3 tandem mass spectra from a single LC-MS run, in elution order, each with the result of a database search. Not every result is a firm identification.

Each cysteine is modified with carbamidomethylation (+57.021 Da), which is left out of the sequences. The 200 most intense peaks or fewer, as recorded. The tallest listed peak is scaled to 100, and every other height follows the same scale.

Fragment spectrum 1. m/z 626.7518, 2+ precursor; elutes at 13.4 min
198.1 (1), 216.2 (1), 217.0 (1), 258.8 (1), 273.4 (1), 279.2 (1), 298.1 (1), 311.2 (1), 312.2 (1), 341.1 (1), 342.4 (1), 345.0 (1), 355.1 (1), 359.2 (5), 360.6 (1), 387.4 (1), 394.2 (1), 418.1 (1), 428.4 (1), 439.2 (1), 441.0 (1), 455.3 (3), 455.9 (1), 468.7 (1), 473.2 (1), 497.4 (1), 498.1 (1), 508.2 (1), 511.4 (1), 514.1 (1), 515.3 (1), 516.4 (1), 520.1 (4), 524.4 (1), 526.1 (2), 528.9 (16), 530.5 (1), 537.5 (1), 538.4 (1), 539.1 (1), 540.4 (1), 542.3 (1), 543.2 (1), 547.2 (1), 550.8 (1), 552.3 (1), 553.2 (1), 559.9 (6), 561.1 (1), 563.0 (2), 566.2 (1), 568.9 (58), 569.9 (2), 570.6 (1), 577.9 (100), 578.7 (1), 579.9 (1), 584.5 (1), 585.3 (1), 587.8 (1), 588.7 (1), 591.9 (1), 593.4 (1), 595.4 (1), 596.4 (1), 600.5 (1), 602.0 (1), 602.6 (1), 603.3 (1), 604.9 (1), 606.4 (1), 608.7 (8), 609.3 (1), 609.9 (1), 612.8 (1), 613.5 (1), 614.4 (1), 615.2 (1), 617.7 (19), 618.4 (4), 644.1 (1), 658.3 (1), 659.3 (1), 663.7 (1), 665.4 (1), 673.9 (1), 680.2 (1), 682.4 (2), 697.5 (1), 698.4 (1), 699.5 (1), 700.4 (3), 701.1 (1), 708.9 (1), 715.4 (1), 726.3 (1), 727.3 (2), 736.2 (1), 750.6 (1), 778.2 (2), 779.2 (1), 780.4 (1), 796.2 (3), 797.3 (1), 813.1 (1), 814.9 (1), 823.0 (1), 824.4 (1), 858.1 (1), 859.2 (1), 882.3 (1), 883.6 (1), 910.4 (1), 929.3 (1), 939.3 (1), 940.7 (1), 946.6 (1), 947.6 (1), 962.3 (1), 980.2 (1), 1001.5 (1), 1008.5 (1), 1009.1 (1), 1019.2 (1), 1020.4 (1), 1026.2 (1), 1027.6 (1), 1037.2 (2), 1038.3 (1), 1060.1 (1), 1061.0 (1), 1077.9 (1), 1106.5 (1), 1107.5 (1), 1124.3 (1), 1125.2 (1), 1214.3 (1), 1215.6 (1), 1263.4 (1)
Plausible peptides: {"KSGS[Phospho]ISSS[Phospho]PSR": "50%", "KS[Phospho]GSISSS[Phospho]PSR": "20%", "KSGSISS[Phospho]S[Phospho]PSR": "15%", "KSGSIS[Phospho]SS[Phospho]PSR": "10%"}
Peaks accounted for (top candidate):
359.2	y3
455.3	b5-H3PO4
577.9	prec-H3PO4^2
617.7	prec-H2O^2
618.4	prec-NH3^2
700.4	y6

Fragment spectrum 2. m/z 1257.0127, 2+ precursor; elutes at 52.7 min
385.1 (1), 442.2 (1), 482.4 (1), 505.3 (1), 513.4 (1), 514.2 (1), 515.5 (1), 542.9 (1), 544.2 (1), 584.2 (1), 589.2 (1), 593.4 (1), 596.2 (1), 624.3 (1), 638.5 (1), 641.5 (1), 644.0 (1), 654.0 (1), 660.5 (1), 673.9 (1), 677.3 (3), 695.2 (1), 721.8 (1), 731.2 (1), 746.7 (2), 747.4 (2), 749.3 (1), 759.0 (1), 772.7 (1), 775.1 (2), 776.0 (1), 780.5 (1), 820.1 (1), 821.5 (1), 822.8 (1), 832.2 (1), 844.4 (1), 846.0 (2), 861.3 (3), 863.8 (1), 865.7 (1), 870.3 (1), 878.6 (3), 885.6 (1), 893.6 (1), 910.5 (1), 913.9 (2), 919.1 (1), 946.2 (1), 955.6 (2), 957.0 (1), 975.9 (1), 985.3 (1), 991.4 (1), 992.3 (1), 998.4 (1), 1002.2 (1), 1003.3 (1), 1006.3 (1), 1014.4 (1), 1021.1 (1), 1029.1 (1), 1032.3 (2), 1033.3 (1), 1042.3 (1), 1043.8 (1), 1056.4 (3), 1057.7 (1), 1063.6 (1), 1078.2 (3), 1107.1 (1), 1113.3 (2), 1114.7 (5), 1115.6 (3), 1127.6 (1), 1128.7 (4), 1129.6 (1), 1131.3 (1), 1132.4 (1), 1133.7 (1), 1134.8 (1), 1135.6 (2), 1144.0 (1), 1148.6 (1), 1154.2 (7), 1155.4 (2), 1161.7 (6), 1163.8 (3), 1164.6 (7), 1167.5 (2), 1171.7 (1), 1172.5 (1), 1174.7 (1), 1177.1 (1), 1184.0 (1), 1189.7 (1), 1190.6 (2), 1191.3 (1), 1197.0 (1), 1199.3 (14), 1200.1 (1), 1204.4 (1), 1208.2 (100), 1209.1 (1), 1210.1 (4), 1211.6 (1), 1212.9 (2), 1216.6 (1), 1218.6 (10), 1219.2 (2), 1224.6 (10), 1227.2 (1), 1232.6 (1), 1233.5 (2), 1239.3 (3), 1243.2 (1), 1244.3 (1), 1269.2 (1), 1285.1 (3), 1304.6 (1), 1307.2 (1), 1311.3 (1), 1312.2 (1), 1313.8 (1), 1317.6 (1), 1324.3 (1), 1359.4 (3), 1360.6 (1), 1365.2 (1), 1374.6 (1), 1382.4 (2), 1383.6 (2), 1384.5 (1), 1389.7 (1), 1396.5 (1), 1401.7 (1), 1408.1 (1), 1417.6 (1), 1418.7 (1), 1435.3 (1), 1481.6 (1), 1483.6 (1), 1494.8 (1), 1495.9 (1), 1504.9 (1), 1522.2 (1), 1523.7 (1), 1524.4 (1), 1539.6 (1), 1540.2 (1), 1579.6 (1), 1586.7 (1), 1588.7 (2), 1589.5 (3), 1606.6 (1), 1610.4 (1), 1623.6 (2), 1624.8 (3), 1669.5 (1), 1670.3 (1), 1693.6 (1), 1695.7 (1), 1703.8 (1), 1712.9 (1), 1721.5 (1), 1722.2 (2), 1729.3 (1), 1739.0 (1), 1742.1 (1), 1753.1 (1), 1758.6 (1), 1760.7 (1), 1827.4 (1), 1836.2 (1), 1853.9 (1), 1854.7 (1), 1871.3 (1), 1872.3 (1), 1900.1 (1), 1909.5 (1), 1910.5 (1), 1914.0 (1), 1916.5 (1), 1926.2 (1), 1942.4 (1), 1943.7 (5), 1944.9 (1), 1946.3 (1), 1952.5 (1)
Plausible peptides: {"ADGDWDDQEVLDYFS[Phospho]DKESAK": "90%", "ADGDWDDQEVLDYFSDKES[Phospho]AK": "10%"}
Peaks accounted for (top candidate):
677.3	y6
775.1	b7
776.0	b7 iso1
878.6	y15-H3PO4^2
1032.3	b9
1033.3	b9 iso1
1056.4	y9-H3PO4
1078.2	y17^2
1154.2	y9
1163.8	y19^2
1208.2	prec-H3PO4^2
1359.4	b12
1382.4	y11

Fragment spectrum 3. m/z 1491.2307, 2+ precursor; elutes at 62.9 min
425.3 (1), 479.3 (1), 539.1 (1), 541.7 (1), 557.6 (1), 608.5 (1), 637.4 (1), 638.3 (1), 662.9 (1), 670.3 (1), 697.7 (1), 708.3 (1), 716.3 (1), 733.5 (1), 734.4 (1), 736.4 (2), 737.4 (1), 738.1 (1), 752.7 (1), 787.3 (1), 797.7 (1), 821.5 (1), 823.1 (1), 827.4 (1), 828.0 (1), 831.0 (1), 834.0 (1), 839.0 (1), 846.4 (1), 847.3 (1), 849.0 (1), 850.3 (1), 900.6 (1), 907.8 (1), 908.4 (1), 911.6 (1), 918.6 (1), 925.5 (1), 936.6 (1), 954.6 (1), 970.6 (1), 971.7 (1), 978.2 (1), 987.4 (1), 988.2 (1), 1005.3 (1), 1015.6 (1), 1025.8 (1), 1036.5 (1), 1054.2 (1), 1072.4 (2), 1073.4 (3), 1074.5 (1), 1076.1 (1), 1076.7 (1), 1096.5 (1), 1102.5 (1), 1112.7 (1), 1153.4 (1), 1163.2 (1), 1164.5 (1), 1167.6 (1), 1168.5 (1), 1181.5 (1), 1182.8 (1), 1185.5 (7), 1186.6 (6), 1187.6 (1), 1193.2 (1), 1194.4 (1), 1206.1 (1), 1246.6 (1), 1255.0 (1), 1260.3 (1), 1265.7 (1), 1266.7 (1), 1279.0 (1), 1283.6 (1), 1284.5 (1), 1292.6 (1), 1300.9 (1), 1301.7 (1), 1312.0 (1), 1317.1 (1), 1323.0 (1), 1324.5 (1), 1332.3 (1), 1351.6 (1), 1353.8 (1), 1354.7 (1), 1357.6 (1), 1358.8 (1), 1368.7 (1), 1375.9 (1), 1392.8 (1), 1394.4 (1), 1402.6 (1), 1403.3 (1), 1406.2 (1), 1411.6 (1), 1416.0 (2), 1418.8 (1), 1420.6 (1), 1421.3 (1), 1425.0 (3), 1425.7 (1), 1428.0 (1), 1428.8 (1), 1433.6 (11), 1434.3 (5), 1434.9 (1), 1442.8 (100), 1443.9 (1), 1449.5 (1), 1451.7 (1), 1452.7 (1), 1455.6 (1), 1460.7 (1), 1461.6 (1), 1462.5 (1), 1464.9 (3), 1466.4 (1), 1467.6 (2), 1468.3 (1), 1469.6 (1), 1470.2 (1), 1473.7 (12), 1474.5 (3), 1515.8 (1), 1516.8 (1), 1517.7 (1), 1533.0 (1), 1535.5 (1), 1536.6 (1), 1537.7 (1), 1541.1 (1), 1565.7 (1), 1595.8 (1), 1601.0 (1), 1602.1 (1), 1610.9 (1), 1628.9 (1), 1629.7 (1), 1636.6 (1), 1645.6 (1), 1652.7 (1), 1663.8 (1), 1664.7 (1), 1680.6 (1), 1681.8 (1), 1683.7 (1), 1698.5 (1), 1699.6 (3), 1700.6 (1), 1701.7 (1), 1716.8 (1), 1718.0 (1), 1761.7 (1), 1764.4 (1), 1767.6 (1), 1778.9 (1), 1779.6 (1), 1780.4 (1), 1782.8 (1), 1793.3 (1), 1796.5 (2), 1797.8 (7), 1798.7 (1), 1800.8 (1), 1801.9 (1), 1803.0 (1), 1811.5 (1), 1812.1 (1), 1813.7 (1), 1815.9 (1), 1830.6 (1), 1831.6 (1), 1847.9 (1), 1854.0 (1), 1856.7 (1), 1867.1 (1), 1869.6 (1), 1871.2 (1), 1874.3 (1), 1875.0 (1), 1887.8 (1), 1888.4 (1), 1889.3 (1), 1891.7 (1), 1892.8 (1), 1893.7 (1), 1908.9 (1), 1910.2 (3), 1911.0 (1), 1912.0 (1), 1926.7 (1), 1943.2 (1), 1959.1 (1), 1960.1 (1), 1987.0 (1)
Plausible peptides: {"TRS[Phospho]PDVISSASTALSQDIPEIASEALSR": "45%", "something unlisted": "55%"}
Peaks accounted for:
1072.4	y10
1185.5	y11
1186.6	y11 iso1
1796.5	b17
1910.2	b18
1911.0	b18 iso1

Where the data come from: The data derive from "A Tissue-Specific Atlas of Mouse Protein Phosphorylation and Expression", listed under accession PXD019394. The sample was obtained from Mus musculus. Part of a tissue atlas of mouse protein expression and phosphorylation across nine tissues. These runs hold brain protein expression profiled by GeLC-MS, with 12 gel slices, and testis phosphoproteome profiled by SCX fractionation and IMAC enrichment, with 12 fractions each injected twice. Experimental condition: run type: fraction series; material: testis; extract: phosphopeptides, SCX-IMAC enrichment; fraction: 7. The proteins were cleaved with trypsin. Fragmentation was carried out by CID, with LTQ Orbitrap as the instrument. Fragments were measured at unit resolution, so match them within 0.5 m/z.